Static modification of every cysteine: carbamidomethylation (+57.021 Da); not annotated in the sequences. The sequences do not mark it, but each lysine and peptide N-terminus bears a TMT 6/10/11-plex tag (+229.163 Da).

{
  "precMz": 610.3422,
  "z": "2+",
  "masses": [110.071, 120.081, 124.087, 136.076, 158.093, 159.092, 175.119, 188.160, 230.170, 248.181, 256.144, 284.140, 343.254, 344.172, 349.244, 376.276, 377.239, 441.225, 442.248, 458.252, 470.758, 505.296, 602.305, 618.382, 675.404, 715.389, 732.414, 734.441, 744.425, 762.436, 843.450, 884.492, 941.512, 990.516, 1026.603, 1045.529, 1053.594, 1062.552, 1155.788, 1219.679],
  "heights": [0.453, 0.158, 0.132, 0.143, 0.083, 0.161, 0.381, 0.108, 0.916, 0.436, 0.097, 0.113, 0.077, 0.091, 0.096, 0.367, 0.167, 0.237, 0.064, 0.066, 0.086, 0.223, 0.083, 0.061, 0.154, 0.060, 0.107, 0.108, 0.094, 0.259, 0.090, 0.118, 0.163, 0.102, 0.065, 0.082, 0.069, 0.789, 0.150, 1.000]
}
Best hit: FQIGSPWR (0.50) / FQLGSPWR (0.45)
Leucine and isoleucine cannot be told apart here.
Neutral mass: 1218.670 Da
Assigned peaks (top candidate):
precursor 1219.679
intact tag 230.170
y1 175.119
b5 762.436
y3-17 441.225
b2 505.296
b1 377.239
imm(W) 159.092
imm(F) 120.081
b4 675.404
a5 734.441
a1 349.244
b5-18 744.425
y2-17 344.172
y7 843.450
y5 602.305
y1-17 158.093
y3 458.252
b3 618.382
y6 715.389

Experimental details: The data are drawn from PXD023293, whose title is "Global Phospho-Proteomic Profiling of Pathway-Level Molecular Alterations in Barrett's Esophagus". The sample is from Homo sapiens. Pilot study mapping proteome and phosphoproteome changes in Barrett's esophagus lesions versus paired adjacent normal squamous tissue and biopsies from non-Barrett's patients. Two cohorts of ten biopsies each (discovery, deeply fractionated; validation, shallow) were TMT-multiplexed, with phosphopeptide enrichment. Sample details: material: esophageal biopsy; multiplexed: Barrett's esophagus, paired adjacent normal and non-Barrett's control biopsies. Enzyme: trypsin. Spectra were acquired on Q Exactive HF-X. Processing: isotope clusters collapsed and converted to charge 1; other peaks left as measured.